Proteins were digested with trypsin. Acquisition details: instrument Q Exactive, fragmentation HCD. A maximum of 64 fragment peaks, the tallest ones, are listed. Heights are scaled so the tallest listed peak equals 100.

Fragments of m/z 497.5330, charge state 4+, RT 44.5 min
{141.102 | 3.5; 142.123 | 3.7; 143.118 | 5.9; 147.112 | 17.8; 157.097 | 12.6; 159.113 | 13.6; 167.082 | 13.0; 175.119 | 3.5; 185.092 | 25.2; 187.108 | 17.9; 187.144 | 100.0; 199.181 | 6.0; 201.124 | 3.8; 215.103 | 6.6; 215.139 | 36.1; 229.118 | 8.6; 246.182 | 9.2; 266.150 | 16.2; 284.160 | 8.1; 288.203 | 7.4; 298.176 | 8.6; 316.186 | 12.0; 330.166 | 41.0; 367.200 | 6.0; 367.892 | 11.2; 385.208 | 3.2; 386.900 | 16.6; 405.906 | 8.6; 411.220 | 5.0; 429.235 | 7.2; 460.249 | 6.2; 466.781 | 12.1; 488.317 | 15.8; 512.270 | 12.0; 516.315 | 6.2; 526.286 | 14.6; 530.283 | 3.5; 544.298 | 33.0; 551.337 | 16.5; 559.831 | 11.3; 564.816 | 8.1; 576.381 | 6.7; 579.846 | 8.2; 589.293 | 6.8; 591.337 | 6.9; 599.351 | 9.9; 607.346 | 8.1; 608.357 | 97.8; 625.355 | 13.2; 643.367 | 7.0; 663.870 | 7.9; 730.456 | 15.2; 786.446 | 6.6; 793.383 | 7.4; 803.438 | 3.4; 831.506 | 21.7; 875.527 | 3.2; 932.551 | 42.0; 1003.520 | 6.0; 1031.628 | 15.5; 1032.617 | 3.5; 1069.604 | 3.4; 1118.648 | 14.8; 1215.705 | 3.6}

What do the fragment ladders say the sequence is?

The precursor ion at m/z 497.5330 carries charge 4+, so its neutral mass is 1986.103 Da.

The y series is read from the C-terminus and starts from water plus a proton (19.018):
y1 147.112: +128.094 = K
y2 246.182: +99.070 = V
y ion 488.317: +242.135 = a gap that fits E + L/I, or K + N (order open)
y ion 730.456: +242.139 = a gap that fits E + L/I, or K + N (order open)
y ion 831.506: +101.050 = T
y ion 932.551: +101.045 = T
y ion 1031.628: +99.077 = V
y ion 1118.648: +87.020 = S
y ion 1215.705: +97.057 = P
From the last y ion up to MH+: 771.41 = a gap, not read here

b series, reading in from the N-terminus, initial value a proton (1.007):
b2 215.139: +214.132 = a gap that fits L/I + T (order open)
b3 316.186: +101.047 = T
b5 544.298: +228.112 = a gap that fits D + L/I, or E + V, or M + P (order open)
b6 643.367: +99.069 = V

From b 643.367, y 1215.705 and the neutral mass: 129.05 = E

Together the steps give [214.132]T[228.112]VEPSVTT[242.139][242.135]VK, with each open stretch written as its mass.

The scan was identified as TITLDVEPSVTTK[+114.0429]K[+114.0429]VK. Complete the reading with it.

214.132 = TI (calculated 214.132)
228.112 = LD (calculated 228.111)
242.139 = K[+114.0429] (calculated 242.138)
242.135 = K[+114.0429] (calculated 242.138)
Calculated mass 1986.100 Da; observed 1986.103 Da.

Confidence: fairly confident
Identified fragments: 147.112 (y1), 157.097 (int PS-CO), 159.113 (int SV-CO), 167.082 (int PS-H2O), 185.092 (int PS), 187.108 (int SV), 187.144 (a2), 201.124 (int VT), 215.103 (int DV), 215.139 (b2), 229.118 (int LD), 246.182 (y2), 266.150 (int PSV-H2O), 284.160 (int PSV), 298.176 (b3-H2O), 316.186 (b3), 330.166 (int TLD), 385.208 (int PSVT), 405.906 (y9 3+), 429.235 (int TLDV), 466.781 (y6 2+), 488.317 (y3), 516.315 (y7 2+), 526.286 (b5-H2O), 544.298 (b5), 559.831 (y8 2+), 599.351 (y9-H2O 2+), 608.357 (y9 2+), 625.355 (b6-H2O), 643.367 (b6), 663.870 (y10-H2O 2+), 730.456 (y4), 831.506 (y5), 932.551 (y6), 1031.628 (y7), 1118.648 (y8), 1215.705 (y9)